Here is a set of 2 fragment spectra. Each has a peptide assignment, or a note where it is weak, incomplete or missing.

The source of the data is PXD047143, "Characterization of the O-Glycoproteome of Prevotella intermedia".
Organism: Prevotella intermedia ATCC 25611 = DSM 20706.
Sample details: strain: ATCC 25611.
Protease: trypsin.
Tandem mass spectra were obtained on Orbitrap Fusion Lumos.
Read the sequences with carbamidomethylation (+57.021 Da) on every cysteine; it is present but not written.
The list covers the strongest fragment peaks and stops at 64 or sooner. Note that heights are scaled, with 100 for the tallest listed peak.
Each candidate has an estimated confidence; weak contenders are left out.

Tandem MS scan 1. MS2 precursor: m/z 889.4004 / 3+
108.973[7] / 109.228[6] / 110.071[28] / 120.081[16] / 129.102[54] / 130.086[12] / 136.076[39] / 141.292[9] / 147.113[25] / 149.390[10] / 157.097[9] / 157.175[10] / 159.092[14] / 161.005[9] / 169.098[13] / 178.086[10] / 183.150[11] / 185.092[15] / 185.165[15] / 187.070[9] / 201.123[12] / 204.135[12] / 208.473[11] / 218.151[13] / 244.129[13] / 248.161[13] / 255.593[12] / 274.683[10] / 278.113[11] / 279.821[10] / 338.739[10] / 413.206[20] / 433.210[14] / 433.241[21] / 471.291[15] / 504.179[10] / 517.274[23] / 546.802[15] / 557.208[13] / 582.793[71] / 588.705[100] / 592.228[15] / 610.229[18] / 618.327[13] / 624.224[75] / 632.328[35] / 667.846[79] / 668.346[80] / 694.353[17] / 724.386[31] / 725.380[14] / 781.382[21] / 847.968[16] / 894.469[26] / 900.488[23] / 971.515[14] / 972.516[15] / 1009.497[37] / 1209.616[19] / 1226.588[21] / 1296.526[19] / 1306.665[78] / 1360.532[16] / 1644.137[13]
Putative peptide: MSHM[+15.9949]FNHCDALPSIDLSNFNTAK (confidence 65%); else M[+15.9949]SHMFNHCDALPSIDLSNFNTAK (confidence 30%)
Peak labels, taking the likeliest candidate:
m/z 110.071: imm(H)
m/z 120.081: imm(F)
m/z 129.102: y1-H2O
m/z 130.086: y1-NH3
m/z 147.113: y1
m/z 201.123: y2-NH3
m/z 218.151: y2
m/z 413.206: internal PSID
m/z 433.241: y4
m/z 588.705: b9^2+
m/z 624.224: b10^2+
m/z 694.353: y6
m/z 781.382: y7
m/z 894.469: y8
m/z 1009.497: y9
m/z 1209.616: y11
m/z 1296.526: b11-CH4SO
m/z 1306.665: y12
m/z 1360.532: b11

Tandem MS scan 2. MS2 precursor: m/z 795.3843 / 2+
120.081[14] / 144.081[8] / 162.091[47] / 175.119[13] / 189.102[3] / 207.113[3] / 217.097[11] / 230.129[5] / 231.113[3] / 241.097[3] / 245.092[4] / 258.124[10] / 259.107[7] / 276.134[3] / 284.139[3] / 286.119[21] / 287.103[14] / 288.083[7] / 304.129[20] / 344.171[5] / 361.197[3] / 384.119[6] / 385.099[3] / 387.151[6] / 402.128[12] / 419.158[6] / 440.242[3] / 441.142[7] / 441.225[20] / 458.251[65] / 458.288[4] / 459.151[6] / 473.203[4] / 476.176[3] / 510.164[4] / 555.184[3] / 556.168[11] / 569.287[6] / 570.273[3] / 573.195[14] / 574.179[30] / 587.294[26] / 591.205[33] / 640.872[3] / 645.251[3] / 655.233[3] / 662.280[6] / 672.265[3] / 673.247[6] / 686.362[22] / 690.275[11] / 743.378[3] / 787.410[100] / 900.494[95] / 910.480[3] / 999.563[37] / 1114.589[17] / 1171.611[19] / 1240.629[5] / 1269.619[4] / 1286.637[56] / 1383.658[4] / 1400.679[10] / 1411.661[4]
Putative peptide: none found